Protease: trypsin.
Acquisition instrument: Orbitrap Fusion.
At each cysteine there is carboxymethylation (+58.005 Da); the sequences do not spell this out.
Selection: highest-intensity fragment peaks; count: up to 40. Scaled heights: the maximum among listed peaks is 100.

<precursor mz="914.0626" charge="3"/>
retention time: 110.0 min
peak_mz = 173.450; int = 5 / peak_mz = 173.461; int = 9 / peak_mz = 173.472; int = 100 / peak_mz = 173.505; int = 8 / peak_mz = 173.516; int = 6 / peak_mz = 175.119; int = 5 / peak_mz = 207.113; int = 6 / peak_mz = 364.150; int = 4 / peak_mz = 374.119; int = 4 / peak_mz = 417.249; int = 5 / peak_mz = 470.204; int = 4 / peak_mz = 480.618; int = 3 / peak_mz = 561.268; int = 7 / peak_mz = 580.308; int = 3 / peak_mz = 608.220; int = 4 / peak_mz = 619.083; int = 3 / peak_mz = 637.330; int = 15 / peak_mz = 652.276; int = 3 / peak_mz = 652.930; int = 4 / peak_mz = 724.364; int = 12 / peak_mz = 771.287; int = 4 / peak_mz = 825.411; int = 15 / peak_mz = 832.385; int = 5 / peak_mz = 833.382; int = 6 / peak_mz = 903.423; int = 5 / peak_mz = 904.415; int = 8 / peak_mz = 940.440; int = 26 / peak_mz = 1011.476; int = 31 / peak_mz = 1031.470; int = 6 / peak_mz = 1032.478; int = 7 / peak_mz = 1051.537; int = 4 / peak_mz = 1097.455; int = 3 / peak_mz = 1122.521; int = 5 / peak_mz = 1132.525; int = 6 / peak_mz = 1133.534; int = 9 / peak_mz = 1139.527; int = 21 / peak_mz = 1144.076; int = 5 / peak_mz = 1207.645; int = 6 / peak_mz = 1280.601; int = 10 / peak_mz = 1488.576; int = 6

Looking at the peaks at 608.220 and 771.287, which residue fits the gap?
The gap is 163.067, which matches tyrosine (Y), residue mass 163.063.

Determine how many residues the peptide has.
24 residues in total.

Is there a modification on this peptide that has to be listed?
No, none to report.

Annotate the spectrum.
mz,ion
175.119,y1
207.113,a2
364.150,b3
374.119,internal-EED
417.249,y3
561.268,y10-H2O(2+)
580.308,y4
608.220,b5
637.330,y5
724.364,y6
771.287,b6
825.411,y7
904.415,y16-H2O(2+)
940.440,y8
1011.476,y9
1097.455,b10-H2O
1122.521,y10-NH3
1139.527,y10
1488.576,b13

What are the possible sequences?
AYEEDYGSSLEEDIQADTSGYLER
Estimated confidence: secure, 99%
Another precursor seems to contribute: TLAFLFTGAAGADAEAGGGK [z=2] - y10 832.385, y11 903.423, y13 1031.470, y14 1132.525